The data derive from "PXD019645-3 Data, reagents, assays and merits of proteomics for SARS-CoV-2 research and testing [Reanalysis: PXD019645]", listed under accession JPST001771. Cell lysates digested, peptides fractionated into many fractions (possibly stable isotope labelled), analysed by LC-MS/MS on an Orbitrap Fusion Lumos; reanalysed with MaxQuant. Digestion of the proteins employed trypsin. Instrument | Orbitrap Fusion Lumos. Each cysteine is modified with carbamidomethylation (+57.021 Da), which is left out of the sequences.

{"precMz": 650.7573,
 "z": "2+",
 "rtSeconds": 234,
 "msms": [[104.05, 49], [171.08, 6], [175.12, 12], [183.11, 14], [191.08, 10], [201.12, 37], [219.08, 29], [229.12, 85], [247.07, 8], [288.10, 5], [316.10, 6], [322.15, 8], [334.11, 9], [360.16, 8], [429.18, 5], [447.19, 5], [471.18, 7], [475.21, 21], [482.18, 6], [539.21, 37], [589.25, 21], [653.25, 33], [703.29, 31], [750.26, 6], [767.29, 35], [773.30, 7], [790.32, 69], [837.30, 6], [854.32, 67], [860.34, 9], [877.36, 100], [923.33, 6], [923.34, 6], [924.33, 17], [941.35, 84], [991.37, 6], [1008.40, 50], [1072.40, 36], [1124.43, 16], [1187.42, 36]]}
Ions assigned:
m/z 175.12: y1 +R
m/z 322.15: y2 +M[Oxidation]
m/z 482.18: y3 +C
m/z 539.21: y4 +G
m/z 653.25: y5 +N
m/z 767.29: y6 +N
m/z 854.32: y7 +S
m/z 941.35: y8 +S
m/z 471.18: y8²⁺
m/z 1072.40: y9 +M
m/z 1187.42: y10 +D
m/z 229.12: b2 +ID
m/z 360.16: b3 +M
m/z 447.19: b4 +S
m/z 475.21: y4-CH4SO
m/z 589.25: y5-CH4SO
m/z 703.29: y6-CH4SO
m/z 750.26: y6-NH3
m/z 790.32: y7-CH4SO
m/z 837.30: y7-NH3
m/z 877.36: y8-CH4SO
m/z 923.34: y8-H2O
m/z 924.33: y8-NH3
m/z 1008.40: y9-CH4SO
m/z 429.18: b4-H2O
m/z 201.12: a2
m/z 191.08: int. MS-CO
m/z 219.08: int. MS
m/z 247.07: int. DM
m/z 316.10: int. DMS-H2O
m/z 334.11: int. DMS
m/z 104.05: Imm-M
Candidates:
1. IDMSSNNGCM[Oxidation]R (near certain, 99%)
PTMs: oxidation on M10
Error: -0.4 ppm
Bonds covered: 10 of 10
Order taken from the database: none